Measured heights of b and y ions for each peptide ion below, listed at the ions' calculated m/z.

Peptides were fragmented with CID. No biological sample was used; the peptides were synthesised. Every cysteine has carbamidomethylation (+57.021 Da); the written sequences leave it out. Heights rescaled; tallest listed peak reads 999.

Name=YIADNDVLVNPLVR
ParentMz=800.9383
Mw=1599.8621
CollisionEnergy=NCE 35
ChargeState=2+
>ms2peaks
274.187: 20 y2
277.155: 40 b2
348.192: 20 b3
463.219: 40 b4
484.324: 450 y4
569.833: 20 y10^2
577.262: 30 b5
598.367: 999 y5
627.346: 20 y11^2
662.865: 110 y12^2
692.289: 90 b6
697.436: 490 y6
719.407: 40 y13^2
791.357: 90 b7
810.520: 629 y7
904.441: 120 b8
909.588: 160 y8
1003.509: 240 b9
1024.615: 100 y9
1117.552: 140 b10
1138.658: 100 y10
1253.685: 90 y11
1324.722: 170 y12
1327.689: 20 b12
1426.758: 40 b13

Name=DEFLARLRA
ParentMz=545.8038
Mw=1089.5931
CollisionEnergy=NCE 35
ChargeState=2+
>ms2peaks
245.077: 70 b2
246.156: 10 y2
359.240: 30 y3
392.145: 50 b3
423.769: 350 y7^2
488.290: 999 y8^2
501.280: 160 b8^2
505.229: 20 b4
515.341: 40 y4
732.367: 30 b6
845.452: 20 b7
846.531: 10 y7

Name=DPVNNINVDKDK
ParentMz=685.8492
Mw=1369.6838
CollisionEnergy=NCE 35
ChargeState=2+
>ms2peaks
262.140: 10 y2
312.155: 20 b3
390.235: 40 y3
505.262: 30 y4
530.275: 30 y9^2
540.241: 10 b5
579.809: 60 y10^2
604.330: 20 y5
628.336: 999 y11^2
653.325: 30 b6
718.373: 50 y6
831.457: 30 y7
866.437: 30 b8
945.500: 40 y8
981.464: 20 b9
1059.543: 90 y9
1109.559: 20 b10
1158.611: 10 y10
1224.585: 20 b11

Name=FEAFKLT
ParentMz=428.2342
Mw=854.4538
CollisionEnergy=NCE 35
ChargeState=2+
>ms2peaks
233.150: 20 y2
277.118: 599 b2
348.155: 90 b3
354.700: 10 y6^2
361.245: 30 y3
368.705: 20 b6^2
495.224: 20 b4
508.313: 120 y4
579.350: 999 y5
623.319: 20 b5
708.393: 50 y6
736.403: 90 b6

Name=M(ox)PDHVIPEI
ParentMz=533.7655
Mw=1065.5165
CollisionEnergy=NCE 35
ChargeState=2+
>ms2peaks
358.197: 869 y3
403.697: 20 b7^2
411.721: 10 y7^2
468.218: 180 b8^2
471.281: 20 y4
596.250: 10 b5
709.334: 999 b6
935.429: 40 b8

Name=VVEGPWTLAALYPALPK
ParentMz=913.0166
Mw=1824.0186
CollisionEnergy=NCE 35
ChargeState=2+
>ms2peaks
357.250: 90 y3
385.208: 30 b4
428.287: 20 y4
525.340: 999 y5
668.340: 60 b6
672.390: 10 y12^2
688.403: 869 y6
720.916: 80 y13^2
749.427: 80 y14^2
769.388: 100 b7
801.487: 300 y7
813.948: 140 y15^2
863.482: 30 y16^2
872.524: 420 y8
882.472: 200 b8
943.561: 480 y9
953.509: 120 b9
1024.546: 160 b10
1056.645: 250 y10
1137.630: 470 b11
1157.693: 170 y11
1300.694: 629 b12
1343.772: 20 y12
1440.825: 110 y13
1468.783: 50 b14
1497.846: 80 y14
1581.868: 490 b15
1626.889: 30 y15

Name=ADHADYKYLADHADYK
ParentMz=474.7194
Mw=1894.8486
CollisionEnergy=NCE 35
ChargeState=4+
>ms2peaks
147.113: 10 y1
310.176: 310 y2
311.487: 60 y8^3
317.153: 20 y5^2
324.130: 40 b3
365.842: 20 y9^3
374.667: 10 y6^2
395.167: 20 b4
401.180: 20 b7^2
408.540: 10 y10^3
410.185: 30 y7^2
425.203: 30 y3
462.894: 999 y11^3
467.546: 20 b12^3
482.712: 10 b8^2
496.240: 20 y4
501.237: 10 y12^3
510.194: 410 b5
524.916: 40 y13^3
529.567: 859 b14^3
539.254: 210 b9^2
548.259: 80 y9^2
570.602: 40 y14^3
574.772: 20 b10^2
583.922: 30 b15^3
608.944: 30 y15^3
612.306: 50 y10^2
632.286: 60 b11^2
633.299: 30 y5
673.258: 30 b6
700.815: 10 b12^2
786.870: 20 y13^2
801.353: 20 b7
819.363: 10 y7

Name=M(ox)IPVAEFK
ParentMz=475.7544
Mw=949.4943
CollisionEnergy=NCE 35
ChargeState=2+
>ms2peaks
261.127: 270 b2
294.181: 40 y2
345.695: 50 y6^2
457.248: 70 b4
494.261: 10 y4
593.329: 20 y5
657.328: 40 b6
690.382: 999 y6

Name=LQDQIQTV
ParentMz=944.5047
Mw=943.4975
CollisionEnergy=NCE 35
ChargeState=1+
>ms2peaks
347.193: 30 y3
357.177: 230 b3
460.277: 30 y4
485.235: 420 b4
588.335: 50 y5
598.320: 999 b5
703.362: 100 y6
726.378: 589 b6
827.426: 729 b7
831.421: 10 y7

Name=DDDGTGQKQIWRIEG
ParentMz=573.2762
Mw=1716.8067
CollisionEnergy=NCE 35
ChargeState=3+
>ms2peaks
205.082: 20 y2
231.061: 140 b2
318.166: 10 y3
330.677: 40 y5^2
346.088: 80 b3
387.219: 80 y6^2
403.110: 20 b4
409.170: 30 b8^2
451.248: 80 y7^2
473.199: 290 b9^2
474.267: 160 y4
504.157: 110 b5
515.296: 370 y8^2
529.741: 519 b10^2
561.179: 609 b6
607.836: 490 y10^2
622.781: 90 b11^2
658.359: 130 y11^2
660.346: 899 y5
686.870: 480 y12^2
689.237: 70 b7
700.831: 60 b12^2
744.384: 999 y13^2
757.373: 320 b13^2
773.430: 250 y6
801.897: 40 y14^2
817.332: 50 b8
821.895: 140 b14^2
901.489: 30 y7
945.391: 130 b9
1058.475: 30 b10

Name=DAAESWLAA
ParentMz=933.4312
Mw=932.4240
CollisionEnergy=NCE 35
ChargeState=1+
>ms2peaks
387.151: 10 b4
460.255: 20 y4
547.287: 10 y5
660.262: 130 b6
676.330: 10 y6
747.367: 20 y7
773.346: 809 b7
818.404: 10 y8
844.384: 999 b8